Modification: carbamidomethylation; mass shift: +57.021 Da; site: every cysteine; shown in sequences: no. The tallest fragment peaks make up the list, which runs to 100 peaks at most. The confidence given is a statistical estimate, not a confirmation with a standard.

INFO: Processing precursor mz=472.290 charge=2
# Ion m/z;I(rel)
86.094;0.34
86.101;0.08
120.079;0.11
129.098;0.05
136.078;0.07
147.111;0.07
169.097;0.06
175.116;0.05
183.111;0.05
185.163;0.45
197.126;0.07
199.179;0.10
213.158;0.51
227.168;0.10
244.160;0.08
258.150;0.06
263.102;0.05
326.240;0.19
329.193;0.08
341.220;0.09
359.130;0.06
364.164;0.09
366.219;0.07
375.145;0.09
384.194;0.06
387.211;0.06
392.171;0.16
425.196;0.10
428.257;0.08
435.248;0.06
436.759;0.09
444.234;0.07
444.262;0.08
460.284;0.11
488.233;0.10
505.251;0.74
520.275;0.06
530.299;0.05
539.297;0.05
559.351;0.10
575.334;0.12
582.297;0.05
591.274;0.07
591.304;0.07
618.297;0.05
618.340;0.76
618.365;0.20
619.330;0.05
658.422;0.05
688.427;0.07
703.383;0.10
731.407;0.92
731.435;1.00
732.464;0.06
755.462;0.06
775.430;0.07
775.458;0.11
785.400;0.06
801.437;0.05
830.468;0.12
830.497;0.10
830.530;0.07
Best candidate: IVILLCGR (99%)
Modifications: only the fixed ones | Molecular formula: C42H78N12O10S | Monoisotopic mass: 942.5685 Da | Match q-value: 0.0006 | From protein: Serine/threonine-protein kinase MRCK beta (CDC42BPB, Q9Y5S2) | Protein positions: 1292-1299 | Protein's organism: Homo sapiens | Order not shown by the fragments: C6-G7
Fragment assignments:
y1 +R: 175.116
y3 +CG: 392.171
y4 +L: 505.251
y5 +L: 618.340
y6 +I: 731.435
y6++: 366.219
y7 +V: 830.497
b2 +IV: 213.158
b3 +I: 326.240
y3-NH3: 375.145
y4-NH3: 488.233
a2: 185.163
immonium L/I: 86.094

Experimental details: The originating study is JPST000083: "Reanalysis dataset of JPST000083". Taxonomy: Homo sapiens. The sample: strain: 414C2 induced pluripotent stem cell line; material: cells. Protease: trypsin. Note that the instrument was TripleTOF 5600.